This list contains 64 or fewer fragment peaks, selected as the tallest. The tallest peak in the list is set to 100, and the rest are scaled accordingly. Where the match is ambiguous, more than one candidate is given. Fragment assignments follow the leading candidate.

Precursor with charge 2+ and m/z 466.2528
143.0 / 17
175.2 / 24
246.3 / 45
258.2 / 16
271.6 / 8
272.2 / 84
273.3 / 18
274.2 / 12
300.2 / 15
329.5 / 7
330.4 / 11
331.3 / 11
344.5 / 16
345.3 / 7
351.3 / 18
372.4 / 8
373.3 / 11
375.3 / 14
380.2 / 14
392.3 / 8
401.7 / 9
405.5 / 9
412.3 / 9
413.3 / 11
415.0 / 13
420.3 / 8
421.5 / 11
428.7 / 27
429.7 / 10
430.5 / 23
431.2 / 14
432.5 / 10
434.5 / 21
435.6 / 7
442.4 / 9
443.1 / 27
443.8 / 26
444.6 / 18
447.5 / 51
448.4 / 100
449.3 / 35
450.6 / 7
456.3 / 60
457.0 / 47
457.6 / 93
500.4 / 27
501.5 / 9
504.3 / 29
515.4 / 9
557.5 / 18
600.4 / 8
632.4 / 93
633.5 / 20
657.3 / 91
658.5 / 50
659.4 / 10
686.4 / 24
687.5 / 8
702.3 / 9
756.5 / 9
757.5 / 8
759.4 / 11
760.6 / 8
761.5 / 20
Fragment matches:
- 175.2: y1 +R
- 246.3: y2 +A
- 375.3: y3 +E
- 504.3: y4 +E
- 761.5: y6 +KE
- 557.5: b5
- 686.4: b6 +E
- 372.4: y6-H2O++
- 271.6: a3
- 457.6: prec-H2O++
- 687.5: b6 isotope
Putative peptide: AVKEEEAR
Confidence: 0.65
Other possibilities: (+57.02)-LEKEEAR (prob. 0.25)
Precursor neutral mass: 930.491 Da

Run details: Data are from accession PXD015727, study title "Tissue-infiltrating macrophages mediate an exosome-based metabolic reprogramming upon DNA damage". Sample organism: Mus musculus. Conditions of this sample: run type: fraction series; material: bone marrow-derived macrophage conditioned medium; medium: serum-free medium; time: 24 hours culture; extract: SDS-PAGE gel slices, in-gel trypsin digest. Cleavage enzyme: trypsin. Mass spectrometer: LTQ Orbitrap. Fragments were measured at unit resolution, so match them within 0.5 m/z.